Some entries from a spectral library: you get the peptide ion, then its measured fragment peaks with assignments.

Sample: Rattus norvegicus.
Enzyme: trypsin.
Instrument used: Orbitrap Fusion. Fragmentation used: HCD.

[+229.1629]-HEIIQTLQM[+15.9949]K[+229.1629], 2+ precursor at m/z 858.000
BEGIN PEAKS
138.055/58
155.674/36
156.379/38
158.093/42
158.387/34
164.623/37
173.150/59
176.160/131
181.600/56
186.153/51
188.122/36
188.160/73
191.103/42
209.103/52
215.139/54 internal TL
229.167/44
230.114/45 internal QT
230.170/1000 cleaved tag
239.890/42
248.181/102
273.213/134
282.163/44
287.742/39
299.012/43
301.244/59
339.235/230 a1
343.121/40
347.725/42
351.432/45
351.796/37
367.230/351 b1
376.277/196 y1
459.314/234 y2-CH4SO
467.274/49 b6-H2O++
468.278/168 a2
496.273/952 b2
564.316/42
581.362/130 a3
587.373/192 y3-CH4SO
609.357/534 b3
639.567/49
694.444/51 a4
700.457/81 y4-CH4SO
722.441/345 b4
801.503/92 y5-CH4SO
805.161/44
826.003/171 precursor-CH4SO++
850.499/299 b5
929.561/96 y6-CH4SO
933.538/133 b6-H2O
951.550/140 b6
1042.647/108 y7-CH4SO
1046.624/58 b7-H2O
1064.633/68 b7
1133.891/50
1155.729/73 y8-CH4SO
END PEAKS
Match confidence: 0.99

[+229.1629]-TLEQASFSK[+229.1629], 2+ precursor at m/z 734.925
BEGIN PEAKS
120.080/33 immonium F
173.149/103
175.156/39
176.159/74
186.153/80
188.159/89
215.139/21 internal LE-CO
230.170/1000 cleaved tag
230.177/48
240.098/34 internal EQ-H2O
243.134/30 internal LE
248.181/37
258.108/22 internal EQ
259.197/32
287.191/120
303.223/224 a1
305.182/23
313.207/57
313.243/25
331.218/535 b1
371.193/32 internal LEQ
372.281/31
376.276/218 y1
400.276/28
416.307/150 a2
426.292/44 b2-H2O
444.302/288 b2
463.308/273 y2
539.282/21
545.350/186 a3
573.345/500 b3
590.372/107
610.377/180 y3
673.408/143 a4
679.398/27 y4-H2O
697.409/289 y4
701.404/402 b4
712.913/24
725.920/36 precursor-H2O++
726.413/24 precursor-NH3++
744.446/88 a5
768.446/218 y5
772.441/249 b5
831.478/70 a6
841.463/84 b6-H2O
859.473/180 b6
878.494/22 y6-H2O
879.477/57 y6-NH3
896.505/116 y6
960.537/22
978.546/60 a7
988.531/62 b7-H2O
1006.541/61 b7
1025.547/111 y7
1065.578/21 a8
1093.573/43 b8
1111.583/37
1138.631/86 y8
1239.678/60
1293.698/47
1296.704/32
1310.718/118
1311.714/132
1313.725/112
END PEAKS
Match confidence: 0.99

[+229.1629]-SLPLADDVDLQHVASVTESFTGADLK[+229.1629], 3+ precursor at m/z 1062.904
BEGIN PEAKS
120.081/92 immonium F
136.076/103
138.055/70
167.081/68
173.149/48
175.119/69
176.160/66
183.149/107 internal LP-CO
187.107/65 internal SV
188.159/66
201.123/125 internal VT
209.140/195 internal HV-CO
211.144/79 internal LP
216.098/46
220.119/46
221.103/90
229.118/55 internal DL
230.170/1000 cleaved tag
237.135/117 internal HV
248.181/221
249.098/141
252.134/46
288.203/52
289.207/116 a1
290.161/93
302.098/182 internal ADD
313.244/51
316.218/46
317.203/492 b1
328.115/55
330.129/63 internal DDV
343.254/70
376.277/417 y1
397.207/62 internal PLAD
402.292/212 a2
430.287/734 b2
445.157/77 internal DDVD
473.331/53
489.361/565 y2
512.237/66 internal PLADD
520.795/59
527.339/48 b3
604.386/117 y3
612.431/84 a4
640.424/385 b4
675.426/75 y4
695.017/49
711.462/149 b5
726.331/94
732.445/95 y5
744.899/56
826.488/194 b6
833.494/118 y6
941.515/599 b7
980.564/87 y7
993.492/47
1040.586/91 b8
1067.597/107 y8
1155.610/631 b9
1196.645/55 y9
1268.696/120 b10
1297.682/46 y10
1340.285/51
1396.753/200 b11
END PEAKS
Match confidence: 0.99

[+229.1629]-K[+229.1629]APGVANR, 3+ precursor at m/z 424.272
BEGIN PEAKS
136.076/112
155.081/133
158.092/149 y1-NH3
173.150/67
175.119/562 y1
176.160/60
188.160/110
212.103/64
230.170/996 cleaved tag
238.082/61
247.197/123
248.181/723
254.150/167 internal PGV
255.109/118
272.135/188 y2-NH3
280.220/687
289.162/60 y2
294.218/345 b1++
297.192/108
315.739/524
325.187/134 internal APGV
326.146/83
329.736/290 b2++
343.173/77 y3-NH3
346.572/66
360.199/104 y3
363.748/78
376.276/148
378.264/70 b3++
392.776/191
406.774/902 b4++
429.303/150
430.301/130
432.311/75
433.309/118
439.230/90 internal PGVAN
442.310/1000
456.308/399 b5++
459.267/67 y4
461.329/83
462.316/67
477.829/102
491.827/151 b6++
500.341/97
503.349/71
516.289/203 y5
521.323/97
549.833/105
553.308/71
556.842/396
557.341/578
558.844/368
587.429/90 b1
596.315/189 y6-NH3
613.341/469 y6
667.352/85 y7-NH3
684.378/319 y7
886.521/65
943.539/65
954.546/298
956.546/250
958.549/108
960.567/177
962.561/255
END PEAKS
Match confidence: 0.99